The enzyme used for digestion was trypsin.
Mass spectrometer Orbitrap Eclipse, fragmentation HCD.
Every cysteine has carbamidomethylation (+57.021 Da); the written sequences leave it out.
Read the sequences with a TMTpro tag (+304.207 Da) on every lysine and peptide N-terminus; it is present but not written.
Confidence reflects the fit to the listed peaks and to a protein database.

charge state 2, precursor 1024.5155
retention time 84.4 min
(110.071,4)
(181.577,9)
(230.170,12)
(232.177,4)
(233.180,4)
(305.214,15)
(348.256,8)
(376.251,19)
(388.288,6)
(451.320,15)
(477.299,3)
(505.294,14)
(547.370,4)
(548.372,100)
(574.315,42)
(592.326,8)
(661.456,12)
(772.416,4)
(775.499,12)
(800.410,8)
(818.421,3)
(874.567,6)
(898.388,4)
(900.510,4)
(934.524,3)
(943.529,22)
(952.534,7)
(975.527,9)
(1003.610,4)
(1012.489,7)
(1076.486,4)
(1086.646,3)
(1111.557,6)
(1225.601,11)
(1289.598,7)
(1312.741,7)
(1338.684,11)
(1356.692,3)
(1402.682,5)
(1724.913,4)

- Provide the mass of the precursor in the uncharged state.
  With 1.00728 as the proton mass, (m/z − 1.00728) × 2 = 2047.016 Da.

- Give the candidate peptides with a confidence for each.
  AES(+79.97)PEM(+15.99)EVNLPK (0.99)

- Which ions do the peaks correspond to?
  548.372 y2, 574.315 b3-H3PO4, 376.251 b1, 305.214 intact tag, 451.320 y1, 505.294 b2, 775.499 y4, 661.456 y3, 975.527 prec-H3PO4++, 348.256 a1, 800.410 b5-H3PO4, 1289.598 b9-H3PO4, 1312.741 y9-CH4SO, 874.567 y5, 1402.682 b10-H3PO4, 1076.486 b7-H3PO4, 898.388 b5, 1003.610 y6, 477.299 a2, 1086.646 y7-CH4SO

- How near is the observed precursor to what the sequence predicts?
  A theoretical m/z of 1024.5170 puts the error at -1.4 ppm.

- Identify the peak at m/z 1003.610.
  m/z 1003.610 represents y6, namely the last 6 residues (EVNLPK), charge 1+.

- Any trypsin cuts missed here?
  No, none.

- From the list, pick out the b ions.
  b1, b2 and b5.